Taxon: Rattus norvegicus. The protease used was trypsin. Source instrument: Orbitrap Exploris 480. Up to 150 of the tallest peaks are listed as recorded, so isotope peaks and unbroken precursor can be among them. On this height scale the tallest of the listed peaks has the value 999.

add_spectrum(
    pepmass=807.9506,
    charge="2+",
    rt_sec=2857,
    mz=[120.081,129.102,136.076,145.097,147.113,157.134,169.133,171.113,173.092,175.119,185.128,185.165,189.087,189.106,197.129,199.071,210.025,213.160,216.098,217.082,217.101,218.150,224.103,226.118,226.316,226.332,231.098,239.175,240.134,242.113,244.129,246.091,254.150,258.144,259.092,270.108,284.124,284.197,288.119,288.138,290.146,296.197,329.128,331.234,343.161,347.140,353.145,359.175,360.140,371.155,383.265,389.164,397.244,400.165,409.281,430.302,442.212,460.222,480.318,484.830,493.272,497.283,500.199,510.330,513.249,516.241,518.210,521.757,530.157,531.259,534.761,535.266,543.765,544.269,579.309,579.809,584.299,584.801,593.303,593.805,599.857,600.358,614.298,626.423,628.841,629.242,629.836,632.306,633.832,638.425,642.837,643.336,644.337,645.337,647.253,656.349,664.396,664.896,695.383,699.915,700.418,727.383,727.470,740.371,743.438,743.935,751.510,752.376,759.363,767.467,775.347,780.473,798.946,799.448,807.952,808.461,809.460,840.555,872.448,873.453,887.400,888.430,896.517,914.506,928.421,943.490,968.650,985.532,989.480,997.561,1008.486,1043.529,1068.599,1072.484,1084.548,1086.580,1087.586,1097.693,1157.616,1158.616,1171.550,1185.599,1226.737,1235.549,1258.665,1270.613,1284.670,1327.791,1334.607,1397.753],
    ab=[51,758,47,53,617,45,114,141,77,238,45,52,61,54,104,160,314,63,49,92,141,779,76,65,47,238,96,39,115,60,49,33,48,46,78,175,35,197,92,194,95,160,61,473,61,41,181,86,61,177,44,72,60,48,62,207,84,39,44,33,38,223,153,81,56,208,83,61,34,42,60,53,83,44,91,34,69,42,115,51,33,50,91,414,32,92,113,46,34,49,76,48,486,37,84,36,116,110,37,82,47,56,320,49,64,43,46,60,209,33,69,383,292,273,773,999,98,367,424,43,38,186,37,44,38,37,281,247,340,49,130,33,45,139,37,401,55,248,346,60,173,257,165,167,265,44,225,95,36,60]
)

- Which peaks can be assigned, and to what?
  - 129.102: y1-H2O
- 145.097: AT-CO internal
- 147.113: y1
- 157.134: LA-CO internal
- 169.133: PV-CO internal
- 173.092: AT internal
- 185.128: LA internal
- 185.165: VL-CO internal
- 189.087: a2
- 197.129: PV internal
- 199.071: b2-H2O
- 213.160: VL internal
- 217.082: b2
- 218.150: y2
- 231.098: TE internal
- 240.134: EK-H2O internal
- 258.144: EK internal
- 259.092: EE internal
- 270.108: b3-H2O
- 284.197: VLA internal
- 288.119: b3
- 296.197: PVV internal
- 331.234: y3
- 360.140: TEE internal
- 371.155: b4-H2O
- 383.265: VVLA internal
- 389.164: b4
- 397.244: TPVV internal
- 409.281: PVVL internal
- 430.302: y4
- 480.318: PVVLA internal
- 484.830: y9++
- 500.199: b5-H2O
- 518.210: b5
- 534.761: b10-H2O++
- 535.266: b10-H2O++ M+1
- 543.765: b10++
- 544.269: b10++ M+1
- 584.299: b11-H2O++
- 584.801: b11-H2O++ M+1
- 593.303: b11++
- 593.805: b11++ M+1
- 626.423: y6
- 629.242: b6-H2O
- 633.832: b12-H2O++
- 642.837: b12++
- 643.336: b12++ M+1
- 647.253: b6
- 664.396: y12++
- 664.896: y12++ M+1
- 699.915: y13++
- 700.418: y13++ M+1
- 727.470: y7
- 775.347: b7
- 798.946: precursor-H2O++
- 799.448: precursor-H2O++ M+1
- 807.952: precursor++
- 808.461: precursor++ M+1
- 840.555: y8
- 888.430: b8
- 968.650: y9
- 989.480: b9
- 1097.693: y10
- 1185.599: b11
- 1226.737: y11
- 1284.670: b12
- 1327.791: y12
- 1397.753: b13

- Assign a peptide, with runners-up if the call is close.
  ESATEEKLTPVVLAK (near certain, 99%)

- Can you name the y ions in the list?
  y1, y2, y3, y4, y6, y7, y8, y9, y10, y11, y12 and y13.

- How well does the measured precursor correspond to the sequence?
  Taking 807.9511 as the calculated m/z, the error equals -0.6 ppm.